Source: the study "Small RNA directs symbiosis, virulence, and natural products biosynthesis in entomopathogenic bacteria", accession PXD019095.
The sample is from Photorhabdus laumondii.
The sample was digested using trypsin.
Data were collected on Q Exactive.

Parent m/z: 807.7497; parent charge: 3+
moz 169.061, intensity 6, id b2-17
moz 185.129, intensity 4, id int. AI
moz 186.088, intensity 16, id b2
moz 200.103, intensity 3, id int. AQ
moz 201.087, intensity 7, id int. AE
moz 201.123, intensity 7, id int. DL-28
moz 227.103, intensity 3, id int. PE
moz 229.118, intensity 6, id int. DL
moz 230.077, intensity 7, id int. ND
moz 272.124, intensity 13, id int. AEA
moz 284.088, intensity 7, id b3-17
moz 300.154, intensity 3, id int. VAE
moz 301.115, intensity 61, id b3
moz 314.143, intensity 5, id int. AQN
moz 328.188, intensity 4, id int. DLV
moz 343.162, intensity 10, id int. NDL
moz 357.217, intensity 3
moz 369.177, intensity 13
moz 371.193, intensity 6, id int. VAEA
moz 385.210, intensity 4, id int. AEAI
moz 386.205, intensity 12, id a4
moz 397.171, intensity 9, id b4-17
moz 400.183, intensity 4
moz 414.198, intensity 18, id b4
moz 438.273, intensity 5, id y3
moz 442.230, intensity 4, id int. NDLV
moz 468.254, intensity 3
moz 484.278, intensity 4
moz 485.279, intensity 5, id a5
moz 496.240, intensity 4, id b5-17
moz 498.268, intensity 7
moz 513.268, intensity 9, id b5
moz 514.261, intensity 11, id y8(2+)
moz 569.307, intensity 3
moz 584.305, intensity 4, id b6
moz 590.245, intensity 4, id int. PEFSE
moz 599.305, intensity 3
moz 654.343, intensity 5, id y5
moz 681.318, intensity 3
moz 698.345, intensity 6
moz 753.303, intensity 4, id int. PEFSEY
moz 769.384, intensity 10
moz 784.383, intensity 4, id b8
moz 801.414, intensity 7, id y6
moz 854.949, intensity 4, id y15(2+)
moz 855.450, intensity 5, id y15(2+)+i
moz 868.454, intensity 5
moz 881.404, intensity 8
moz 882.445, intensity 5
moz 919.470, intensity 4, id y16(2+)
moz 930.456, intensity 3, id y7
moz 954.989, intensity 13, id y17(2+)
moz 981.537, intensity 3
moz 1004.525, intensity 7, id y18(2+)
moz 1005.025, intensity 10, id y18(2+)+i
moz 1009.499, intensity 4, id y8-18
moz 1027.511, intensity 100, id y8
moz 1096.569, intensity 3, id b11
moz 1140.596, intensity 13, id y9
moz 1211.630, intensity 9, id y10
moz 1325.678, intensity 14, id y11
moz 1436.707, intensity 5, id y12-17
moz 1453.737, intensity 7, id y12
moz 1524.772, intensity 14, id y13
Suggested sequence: ANDLVAEAIAQNAIPEFSEYKK
Conf.: 0.99
Runners-up: none close
PTMs: none | Intensity explained: 86% | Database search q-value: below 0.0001